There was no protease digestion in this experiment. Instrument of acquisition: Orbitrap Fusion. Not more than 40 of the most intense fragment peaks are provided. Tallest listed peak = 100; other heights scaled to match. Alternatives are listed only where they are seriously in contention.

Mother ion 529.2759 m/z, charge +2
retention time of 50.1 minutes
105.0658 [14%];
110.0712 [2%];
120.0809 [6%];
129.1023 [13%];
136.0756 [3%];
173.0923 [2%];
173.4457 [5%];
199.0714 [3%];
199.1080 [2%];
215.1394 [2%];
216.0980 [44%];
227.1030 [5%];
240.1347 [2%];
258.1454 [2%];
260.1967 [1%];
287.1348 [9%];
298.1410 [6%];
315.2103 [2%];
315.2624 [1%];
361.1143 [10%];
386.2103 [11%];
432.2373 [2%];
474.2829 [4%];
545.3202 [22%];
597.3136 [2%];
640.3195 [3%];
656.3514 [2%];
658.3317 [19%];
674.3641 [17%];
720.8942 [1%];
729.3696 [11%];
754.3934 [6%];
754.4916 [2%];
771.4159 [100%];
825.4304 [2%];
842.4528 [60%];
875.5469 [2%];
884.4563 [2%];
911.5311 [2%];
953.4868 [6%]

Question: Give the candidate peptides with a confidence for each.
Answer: SQAPEAWRL (prob. 99%)

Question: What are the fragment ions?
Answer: 199.0714: b(2)-NH3; 199.1080: internal PE-CO; 216.0980: b(2); 227.1030: internal PE; 287.1348: b(3); 298.1410: internal APE; 386.2103: y(6)^2+; 474.2829: y(3); 545.3202: y(4); 640.3195: internal PEAWR; 656.3514: y(5)-H2O; 674.3641: y(5); 754.3934: y(6)-NH3; 771.4159: y(6); 825.4304: y(7)-NH3; 842.4528: y(7); 953.4868: y(8)-NH3

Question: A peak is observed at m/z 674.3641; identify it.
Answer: Assignment for m/z 674.3641: y(5), i.e. the last 5 residues (EAWRL), charge 1+.

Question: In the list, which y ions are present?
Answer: y3, y4, y5, y6 and y7.

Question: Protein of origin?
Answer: E3 ubiquitin-protein ligase TM129 (TMEM129, A0AVI4), residues 87 to 95.